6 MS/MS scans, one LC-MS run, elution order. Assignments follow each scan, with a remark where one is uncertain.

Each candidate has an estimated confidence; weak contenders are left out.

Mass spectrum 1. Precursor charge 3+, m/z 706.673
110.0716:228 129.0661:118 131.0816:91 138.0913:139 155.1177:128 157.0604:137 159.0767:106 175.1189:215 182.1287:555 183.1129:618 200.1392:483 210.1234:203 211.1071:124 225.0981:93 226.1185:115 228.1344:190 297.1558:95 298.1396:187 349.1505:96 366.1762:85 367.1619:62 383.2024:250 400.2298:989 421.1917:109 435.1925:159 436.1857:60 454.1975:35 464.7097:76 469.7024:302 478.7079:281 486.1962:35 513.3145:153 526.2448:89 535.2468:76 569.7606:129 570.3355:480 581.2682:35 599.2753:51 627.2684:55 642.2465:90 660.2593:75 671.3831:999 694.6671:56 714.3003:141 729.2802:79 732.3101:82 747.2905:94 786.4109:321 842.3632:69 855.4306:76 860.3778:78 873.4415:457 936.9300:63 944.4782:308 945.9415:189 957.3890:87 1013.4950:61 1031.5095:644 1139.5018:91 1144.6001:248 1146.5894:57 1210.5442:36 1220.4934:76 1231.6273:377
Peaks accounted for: 175.12 (y1 +R) | 400.23 (y3 +PQ) | 513.31 (y4 +L) | 570.34 (y5 +G) | 671.38 (y6 +T) | 786.41 (y7 +D) | 873.44 (y8 +S) | 944.48 (y9 +A) | 1031.51 (y10 +S) | 1144.60 (y11 +L) | 1231.63 (y12 +S) | 945.94 (y19^2) | 228.13 (b2 +QV) | 383.20 (y3-17) | 855.43 (y8-18) | 1013.50 (y10-18) | 936.93 (y19-18^2) | 210.12 (b2-18) | 211.11 (b2-17) | 297.16 (b3-18) | 298.14 (b3-17) | 732.31 (b8-18) | 435.19 (b9-18^2) | 957.39 (b10-17) | 478.71 (b10-18^2) | 535.25 (b11-18^2) | 200.14 (a2) | 131.08 (internal SA-28) | 159.08 (internal SA) | 225.10 (internal SH) | 226.12 (internal PQ) | 110.07 (Imm-H)
Sequences that fit:
#1 QVSSSSSSHSLSASDTGLPQR 0.99

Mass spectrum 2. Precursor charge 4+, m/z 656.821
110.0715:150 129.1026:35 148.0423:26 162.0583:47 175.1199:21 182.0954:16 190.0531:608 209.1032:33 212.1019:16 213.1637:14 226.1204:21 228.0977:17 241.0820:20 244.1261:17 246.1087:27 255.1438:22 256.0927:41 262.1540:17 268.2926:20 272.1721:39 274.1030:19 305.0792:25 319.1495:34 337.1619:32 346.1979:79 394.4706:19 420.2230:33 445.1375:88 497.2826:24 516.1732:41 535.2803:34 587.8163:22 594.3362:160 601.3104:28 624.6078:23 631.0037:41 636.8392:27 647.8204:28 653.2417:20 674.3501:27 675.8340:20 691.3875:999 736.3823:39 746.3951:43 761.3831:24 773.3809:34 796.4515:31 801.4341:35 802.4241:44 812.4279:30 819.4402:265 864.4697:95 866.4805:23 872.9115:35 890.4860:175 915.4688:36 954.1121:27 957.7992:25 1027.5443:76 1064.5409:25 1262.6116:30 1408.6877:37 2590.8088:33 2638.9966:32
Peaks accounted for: 175.12 (y1 +R) | 272.17 (y2 +P) | 497.28 (y4 +PQ) | 594.34 (y5 +P) | 691.39 (y6 +P) | 346.20 (y6^2) | 819.44 (y7 +Q) | 890.49 (y8 +A) | 1027.54 (y9 +H) | 631.00 (y18^3) | 190.05 (b1 +[Acetyl]-M[Oxidation]) | 305.08 (b2 +D) | 255.14 (y2-17) | 802.42 (y7-17) | 241.08 (b2-64) | 445.14 (b4-18) | 516.17 (b5-18) | 162.06 (a1) | 209.10 (internal HA) | 226.12 (internal QP) | 256.09 (internal DGT-18) | 274.10 (internal DGT) | 337.16 (internal QHA) | 420.22 (internal QPPP) | 110.07 (Imm-H)
Sequences that fit:
#1 [Acetyl]-M[Oxidation]DGTAAEPRPGAGSLQHAQPPPQPR 0.90

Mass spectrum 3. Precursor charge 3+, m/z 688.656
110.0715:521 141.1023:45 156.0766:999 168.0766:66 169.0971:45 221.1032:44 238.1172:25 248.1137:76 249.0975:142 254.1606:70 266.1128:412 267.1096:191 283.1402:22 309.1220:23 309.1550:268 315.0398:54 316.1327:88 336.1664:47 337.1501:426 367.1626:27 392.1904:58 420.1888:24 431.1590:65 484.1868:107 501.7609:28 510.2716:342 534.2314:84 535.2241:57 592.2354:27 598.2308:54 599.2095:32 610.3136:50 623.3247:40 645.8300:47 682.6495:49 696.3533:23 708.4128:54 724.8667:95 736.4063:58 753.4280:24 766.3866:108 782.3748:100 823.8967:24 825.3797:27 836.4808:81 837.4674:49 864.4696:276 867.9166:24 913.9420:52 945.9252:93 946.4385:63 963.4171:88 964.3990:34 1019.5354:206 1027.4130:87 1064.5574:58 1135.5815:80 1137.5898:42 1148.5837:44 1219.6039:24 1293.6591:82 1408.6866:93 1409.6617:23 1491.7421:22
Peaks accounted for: 156.08 (y1 +H) | 766.39 (y8) | 1019.54 (y10 +PR) | 510.27 (y10^2) | 1148.58 (y11 +E) | 1219.60 (y12 +A) | 610.31 (y12^2) | 645.83 (y13^2 +A) | 696.35 (y14^2 +T) | 724.87 (y15^2 +G) | 782.37 (y16^2 +D) | 283.14 (b3 +QGP) | 267.11 (y2-17) | 501.76 (y10-17^2) | 168.08 (b2-18) | 266.11 (b3-17) | 336.17 (b4-18) | 337.15 (b4-17) | 484.19 (b5-17) | 598.23 (b6-18) | 599.21 (b6-17) | 1027.41 (b11-18) | 825.38 (b18-18^2) | 946.44 (b20-17^2) | 682.65 (prec-18^3) | 141.10 (internal PA-28) | 169.10 (internal PA) | 254.16 (internal PR) | 316.13 (internal PAM[Oxidation]) | 431.16 (internal PAM[Oxidation]D) | 110.07 (Imm-H)
Sequences that fit:
#1 QGPAM[Oxidation]DGTAAEPRPGAGSLQH 0.99

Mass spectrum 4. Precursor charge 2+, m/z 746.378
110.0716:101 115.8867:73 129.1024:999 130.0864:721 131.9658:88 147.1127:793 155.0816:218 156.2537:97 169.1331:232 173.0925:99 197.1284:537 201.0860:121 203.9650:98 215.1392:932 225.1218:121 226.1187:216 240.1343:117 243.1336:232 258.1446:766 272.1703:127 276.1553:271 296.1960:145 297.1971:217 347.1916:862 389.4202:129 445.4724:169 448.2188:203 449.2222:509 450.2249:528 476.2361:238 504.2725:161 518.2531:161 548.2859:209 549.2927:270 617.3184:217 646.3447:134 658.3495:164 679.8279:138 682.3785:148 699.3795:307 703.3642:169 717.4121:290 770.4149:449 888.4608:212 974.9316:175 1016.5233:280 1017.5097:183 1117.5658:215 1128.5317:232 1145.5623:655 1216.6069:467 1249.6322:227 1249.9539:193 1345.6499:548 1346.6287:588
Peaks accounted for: 147.11 (y1 +K) | 276.16 (y2 +E) | 1249.63 (y10) | 243.13 (b2 +EL) | 1216.61 (b10) | 1345.65 (b11 +E) | 129.10 (y1-18) | 130.09 (y1-17) | 258.14 (y2-18) | 225.12 (b2-18) | 215.14 (a2)
Sequences that fit:
#1 ELKEQMESQLEK 0.40

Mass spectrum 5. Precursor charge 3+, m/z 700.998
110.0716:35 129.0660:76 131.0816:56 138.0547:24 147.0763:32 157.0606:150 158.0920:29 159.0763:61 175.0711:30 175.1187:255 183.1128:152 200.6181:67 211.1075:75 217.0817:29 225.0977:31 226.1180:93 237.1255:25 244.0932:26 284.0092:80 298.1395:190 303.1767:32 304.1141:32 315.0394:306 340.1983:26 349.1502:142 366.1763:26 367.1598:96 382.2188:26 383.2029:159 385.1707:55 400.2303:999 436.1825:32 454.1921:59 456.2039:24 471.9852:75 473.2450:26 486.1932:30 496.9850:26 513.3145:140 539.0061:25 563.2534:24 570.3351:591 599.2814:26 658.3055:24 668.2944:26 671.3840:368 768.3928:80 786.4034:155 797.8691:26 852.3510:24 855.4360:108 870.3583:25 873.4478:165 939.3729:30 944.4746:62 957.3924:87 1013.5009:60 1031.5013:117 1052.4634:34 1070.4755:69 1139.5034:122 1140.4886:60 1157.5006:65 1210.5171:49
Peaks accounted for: 175.12 (y1 +R) | 303.18 (y2 +Q) | 400.23 (y3 +P) | 200.62 (y3^2) | 513.31 (y4 +L) | 570.34 (y5 +G) | 671.38 (y6 +T) | 786.40 (y7 +D) | 873.45 (y8 +S) | 944.47 (y9 +A) | 1031.50 (y10 +S) | 211.11 (b2 +[Gln->pyro-Glu]-QV) | 298.14 (b3 +S) | 385.17 (b4 +S) | 870.36 (b9) | 957.39 (b10 +S) | 1070.48 (b11 +L) | 1157.50 (b12 +S) | 158.09 (y1-17) | 382.22 (y3-18) | 383.20 (y3-17) | 768.39 (y7-18) | 855.44 (y8-18) | 1013.50 (y10-18) | 367.16 (b4-18) | 454.19 (b5-18) | 852.35 (b9-18) | 939.37 (b10-18) | 1052.46 (b11-18) | 1139.50 (b12-18) | 1140.49 (b12-17) | 183.11 (a2) | 131.08 (internal SA-28) | 147.08 (internal SS-28) | 157.06 (internal SS-18) | 159.08 (internal SA) | 175.07 (internal SS) | 217.08 (internal DT) | 225.10 (internal SH) | 226.12 (internal PQ) | 304.11 (internal SDT) | 110.07 (Imm-H)
Sequences that fit:
#1 [Gln->pyro-Glu]-QVSSSSSSHSLSASDTGLPQR 0.99

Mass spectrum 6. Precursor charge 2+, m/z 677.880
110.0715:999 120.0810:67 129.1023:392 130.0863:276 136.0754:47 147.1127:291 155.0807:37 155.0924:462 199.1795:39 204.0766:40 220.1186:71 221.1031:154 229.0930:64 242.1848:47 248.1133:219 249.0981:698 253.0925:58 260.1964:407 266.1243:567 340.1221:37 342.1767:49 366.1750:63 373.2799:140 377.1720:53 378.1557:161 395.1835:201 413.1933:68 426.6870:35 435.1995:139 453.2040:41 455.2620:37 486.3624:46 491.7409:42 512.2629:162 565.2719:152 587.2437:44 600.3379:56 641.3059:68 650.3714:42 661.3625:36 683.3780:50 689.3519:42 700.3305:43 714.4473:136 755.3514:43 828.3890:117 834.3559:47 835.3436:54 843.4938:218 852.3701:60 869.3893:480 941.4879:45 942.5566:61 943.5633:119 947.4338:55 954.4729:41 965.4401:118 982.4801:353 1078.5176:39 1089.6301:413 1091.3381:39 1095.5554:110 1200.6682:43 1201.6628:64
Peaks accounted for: 147.11 (y1 +K) | 260.20 (y2 +L) | 373.28 (y3 +I) | 486.36 (y4 +L) | 714.45 (y6 +NN) | 843.49 (y7 +E) | 942.56 (y8 +V) | 1089.63 (y9 +F) | 266.12 (b2 +HQ) | 413.19 (b3 +F) | 512.26 (b4 +V) | 641.31 (b5 +E) | 755.35 (b6 +N) | 869.39 (b7 +N) | 435.20 (b7^2) | 982.48 (b8 +L) | 491.74 (b8^2) | 1095.56 (b9 +I) | 129.10 (y1-18) | 130.09 (y1-17) | 242.18 (y2-18) | 1200.67 (y10-17) | 600.34 (y10-18^2) | 248.11 (b2-18) | 249.10 (b2-17) | 395.18 (b3-18) | 852.37 (b7-17) | 426.69 (b7-17^2) | 965.44 (b8-17) | 1078.52 (b9-17) | 954.47 (a8) | 229.09 (internal NN) | 342.18 (internal NNL) | 455.26 (internal NNLI) | 110.07 (Imm-H) | 120.08 (Imm-F) | 1201.66 (y10-17 13C)
Sequences that fit:
#1 HQFVENNLILK 0.99

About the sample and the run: Biological source: Homo sapiens. Which fragmentation method? HCD.